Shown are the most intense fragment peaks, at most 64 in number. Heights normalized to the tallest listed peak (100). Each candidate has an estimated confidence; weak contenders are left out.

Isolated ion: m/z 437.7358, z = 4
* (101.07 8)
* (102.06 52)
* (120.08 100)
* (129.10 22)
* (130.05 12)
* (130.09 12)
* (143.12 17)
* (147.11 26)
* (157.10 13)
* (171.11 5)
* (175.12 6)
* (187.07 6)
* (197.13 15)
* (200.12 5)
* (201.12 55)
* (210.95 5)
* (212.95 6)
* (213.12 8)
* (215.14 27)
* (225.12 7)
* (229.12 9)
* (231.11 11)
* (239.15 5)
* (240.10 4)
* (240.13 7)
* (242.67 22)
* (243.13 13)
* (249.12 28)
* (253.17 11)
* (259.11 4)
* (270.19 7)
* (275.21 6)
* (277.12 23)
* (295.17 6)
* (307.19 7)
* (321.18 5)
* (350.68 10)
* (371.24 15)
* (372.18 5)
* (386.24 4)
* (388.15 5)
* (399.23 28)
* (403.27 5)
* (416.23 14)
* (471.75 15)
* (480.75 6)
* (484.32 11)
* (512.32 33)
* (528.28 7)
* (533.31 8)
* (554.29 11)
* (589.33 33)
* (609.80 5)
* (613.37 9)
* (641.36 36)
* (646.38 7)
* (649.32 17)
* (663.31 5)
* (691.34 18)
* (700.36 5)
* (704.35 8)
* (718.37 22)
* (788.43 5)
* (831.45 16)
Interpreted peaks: 147.11 (y1), 275.21 (y2), 403.27 (y3), 589.33 (y5), 295.17 (y5++), 718.37 (y6), 831.45 (y7), 416.23 (y7++), 480.75 (y8++), 554.29 (y9++), 270.19 (b2), 399.23 (b3), 200.12 (b3++), 512.32 (b4), 641.36 (b5), 321.18 (b5++), 788.43 (b6), 129.10 (y1-H2O), 130.09 (y1-NH3), 386.24 (y3-NH3), 700.36 (y6-H2O), 350.68 (y6-H2O++), 471.75 (y8-H2O++), 609.80 (y10-H2O++), 253.17 (b2-NH3), 371.24 (a3), 484.32 (a4), 613.37 (a5), 187.07 (EG internal), 215.14 (EL-CO internal), 225.12 (EL-H2O internal), 243.13 (EL internal), 249.12 (EF-CO internal), 259.11 (EF-H2O internal), 277.12 (EF internal), 372.18 (ELE internal), 528.28 (RELE internal), 101.07 (immonium Q), 102.06 (immonium E), 120.08 (immonium F)
Best match: IRELEFELEGEQKK, probability 0.99
PTMs: none | Mass error: -0.6 ppm | Intensity explained: 71% | Taxon: Homo sapiens

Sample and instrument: Species of origin: Homo sapiens. Conditions of this sample: method: strong cation exchange fractionation; extract: strong cation exchange peptide fraction; fraction: SCX fraction 2. Proteolysis was carried out with trypsin. Tandem mass spectra were obtained by HCD.